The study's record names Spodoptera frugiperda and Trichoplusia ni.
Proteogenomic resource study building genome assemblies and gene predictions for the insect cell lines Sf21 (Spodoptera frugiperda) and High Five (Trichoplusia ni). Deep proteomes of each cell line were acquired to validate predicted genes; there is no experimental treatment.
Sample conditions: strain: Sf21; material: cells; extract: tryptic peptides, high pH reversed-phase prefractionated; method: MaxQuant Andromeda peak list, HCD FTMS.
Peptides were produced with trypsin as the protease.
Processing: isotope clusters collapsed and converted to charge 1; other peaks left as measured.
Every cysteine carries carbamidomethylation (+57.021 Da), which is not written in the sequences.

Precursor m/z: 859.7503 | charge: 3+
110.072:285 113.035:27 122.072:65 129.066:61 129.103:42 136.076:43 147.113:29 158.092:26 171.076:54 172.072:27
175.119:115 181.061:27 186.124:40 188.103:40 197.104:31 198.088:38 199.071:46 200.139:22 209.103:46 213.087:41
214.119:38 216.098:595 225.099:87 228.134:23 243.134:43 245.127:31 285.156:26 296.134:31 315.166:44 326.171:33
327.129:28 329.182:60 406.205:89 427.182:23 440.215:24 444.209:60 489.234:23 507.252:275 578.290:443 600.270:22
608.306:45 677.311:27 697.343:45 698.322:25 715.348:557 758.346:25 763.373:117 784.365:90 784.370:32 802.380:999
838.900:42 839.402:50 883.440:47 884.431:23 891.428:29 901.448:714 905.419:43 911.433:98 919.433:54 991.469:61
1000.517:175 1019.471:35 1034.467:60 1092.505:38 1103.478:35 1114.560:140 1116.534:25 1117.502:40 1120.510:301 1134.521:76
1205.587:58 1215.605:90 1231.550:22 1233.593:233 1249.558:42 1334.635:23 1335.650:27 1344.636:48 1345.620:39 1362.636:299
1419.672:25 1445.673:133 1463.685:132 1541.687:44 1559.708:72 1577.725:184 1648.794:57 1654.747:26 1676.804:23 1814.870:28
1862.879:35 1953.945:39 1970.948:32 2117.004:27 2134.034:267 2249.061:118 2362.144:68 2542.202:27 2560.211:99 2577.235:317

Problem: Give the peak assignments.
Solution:
imm. H 110.072
imm. Y 136.076
y1-17 158.092
y1 175.119
int. NV-28 186.124
a2 188.103
int. SH-28 197.104
b2-18 198.088
b2-17 199.071
int. NI-28 200.139
int. HA 209.103
int. NV 214.119
b2 216.098
int. SH 225.099
int. NI 228.134
int. EL 243.134
y2-17 245.127
int. SHA 296.134
int. TNV 315.166
b3 329.182
y4 406.205
b4-17 427.182
b4 444.209
y5 507.252
y6 578.290
int. PMELE 600.270
y12^2 608.306
y7-18 697.343
y7-17 698.322
y7 715.348
b6 763.373
y8-18 784.370
y8 802.380
b14^2 838.900
b14^2+i 839.402
y9-18 883.440
y9 901.448
b8 991.469
y10 1000.517
b9-17 1103.478
y11 1114.560
b9 1120.510
y12 1215.605
b10 1233.593
a11 1334.635
b11-17 1345.620
b11 1362.636
b12-18 1445.673
b12 1463.685
b13-18 1559.708
b13 1577.725
a14 1648.794
b14 1676.804
y17 1814.870
b16 1862.879
y18-17 1953.945
y19-17 2117.004
y19 2134.034
y20 2249.061
y21 2362.144
precursor 2577.235

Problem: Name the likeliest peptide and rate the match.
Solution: TNIDYRPMELETNVVSHATGSSR [confident, 99%]

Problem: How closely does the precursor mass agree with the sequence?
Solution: The deviation from the calculated m/z of 859.7502 is +0.1 ppm.

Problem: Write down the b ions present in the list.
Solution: b2, b3, b4, b6, b8, b9, b10, b11, b12, b13, b14 and b16.

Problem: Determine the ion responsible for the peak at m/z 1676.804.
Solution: Peak at m/z 1676.804, assigned b14: the first 14 residues (TNIDYRPMELETNV), charge 1+.